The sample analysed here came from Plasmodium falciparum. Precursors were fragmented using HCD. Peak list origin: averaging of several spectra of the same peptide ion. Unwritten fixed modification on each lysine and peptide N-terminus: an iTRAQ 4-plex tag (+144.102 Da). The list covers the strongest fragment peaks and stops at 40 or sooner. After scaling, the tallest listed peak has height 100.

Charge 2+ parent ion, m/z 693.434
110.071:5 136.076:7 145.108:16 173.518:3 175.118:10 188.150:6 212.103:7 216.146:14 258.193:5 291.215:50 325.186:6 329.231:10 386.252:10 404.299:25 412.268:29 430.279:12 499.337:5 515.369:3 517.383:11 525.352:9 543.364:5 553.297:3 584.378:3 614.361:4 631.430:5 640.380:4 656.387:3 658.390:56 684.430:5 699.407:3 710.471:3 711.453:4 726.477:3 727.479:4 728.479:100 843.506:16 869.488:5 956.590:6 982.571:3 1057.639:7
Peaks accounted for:
* 145.108 = tag ion
* 188.150 = a1
* 212.103 = int. PN
* 216.146 = b1
* 291.215 = y1
* 325.186 = int. PNL
* 329.231 = b2
* 404.299 = y2
* 412.268 = b3-H2O
* 430.279 = b3
* 515.369 = a4
* 517.383 = y3
* 525.352 = b4-H2O
* 543.364 = b4
* 631.430 = y4
* 640.380 = b5-H2O
* 658.390 = b5
* 684.430 = p-H2O++
* 711.453 = y5-NH3
* 728.479 = y5
* 843.506 = y6
* 869.488 = b7
* 956.590 = y7
* 982.571 = b8
* 1057.639 = y8
Possible identities:
- ALTIDPNLLK, 99%
Monoisotopic mass: 1384.8533 Da; Matched intensity: 85%; Bond coverage: 9 of 9; Order not fixed by the main ion series: none